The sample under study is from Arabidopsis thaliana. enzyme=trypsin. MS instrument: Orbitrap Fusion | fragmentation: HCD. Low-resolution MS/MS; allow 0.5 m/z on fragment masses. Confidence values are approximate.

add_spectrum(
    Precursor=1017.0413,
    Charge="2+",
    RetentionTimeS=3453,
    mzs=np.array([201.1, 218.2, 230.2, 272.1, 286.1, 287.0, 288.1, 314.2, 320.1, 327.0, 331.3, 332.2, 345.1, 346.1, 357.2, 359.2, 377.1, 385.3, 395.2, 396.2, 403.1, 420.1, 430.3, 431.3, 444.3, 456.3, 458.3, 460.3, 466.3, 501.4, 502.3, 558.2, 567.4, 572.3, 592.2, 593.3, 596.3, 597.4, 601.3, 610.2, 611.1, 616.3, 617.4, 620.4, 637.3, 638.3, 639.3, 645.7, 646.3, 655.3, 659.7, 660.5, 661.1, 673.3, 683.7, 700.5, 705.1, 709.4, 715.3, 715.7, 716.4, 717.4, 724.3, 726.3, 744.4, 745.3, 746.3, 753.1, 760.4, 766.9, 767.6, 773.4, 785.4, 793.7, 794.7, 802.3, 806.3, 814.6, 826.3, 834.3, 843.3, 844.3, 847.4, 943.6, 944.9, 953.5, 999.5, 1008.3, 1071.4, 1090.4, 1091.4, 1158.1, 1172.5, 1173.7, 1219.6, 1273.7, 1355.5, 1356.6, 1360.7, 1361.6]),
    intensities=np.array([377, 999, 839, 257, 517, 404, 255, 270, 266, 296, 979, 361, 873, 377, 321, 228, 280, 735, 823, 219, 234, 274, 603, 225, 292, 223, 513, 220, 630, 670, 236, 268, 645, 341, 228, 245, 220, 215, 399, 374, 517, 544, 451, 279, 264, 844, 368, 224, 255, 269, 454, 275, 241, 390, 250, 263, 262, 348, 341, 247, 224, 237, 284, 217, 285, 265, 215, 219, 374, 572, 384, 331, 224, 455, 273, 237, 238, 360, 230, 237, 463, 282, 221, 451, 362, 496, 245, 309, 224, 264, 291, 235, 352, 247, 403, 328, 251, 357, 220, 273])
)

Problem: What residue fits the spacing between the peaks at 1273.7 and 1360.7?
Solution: The peaks are 87.0 apart, matching serine (S) with residue mass 87.0.

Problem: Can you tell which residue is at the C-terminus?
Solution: K = lysine.

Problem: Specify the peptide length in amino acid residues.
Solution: Number of residues: 20.

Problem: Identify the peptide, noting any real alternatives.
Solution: TKDLGGTSTTQEVVDAVIAK (99%)

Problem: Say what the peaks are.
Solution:
  218.2 y2
  230.2 b2
  314.2 y3-17
  331.3 y3
  345.1 b3
  430.3 y4
  431.3 y4 iso1
  458.3 b4
  501.4 y5
  502.3 y5 iso1
  572.3 b6
  616.3 y6
  637.3 y12(2+)
  655.3 b7-18
  673.3 b7
  760.4 b8
  814.6 y8
  943.6 y9
  1008.3 p-18(2+)
  1172.5 y11
  1173.7 y11 iso1
  1219.6 b12
  1273.7 y12
  1360.7 y13

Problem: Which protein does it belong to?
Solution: Isocitrate dehydrogenase [NAD] regulatory subunit 1, mitochondrial (IDH1, Q8LFC0), residues 346 to 365.

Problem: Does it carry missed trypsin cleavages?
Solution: 1 (after K2).

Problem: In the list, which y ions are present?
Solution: y2, y3, y4, y5, y6, y8, y9, y11, y12 and y13.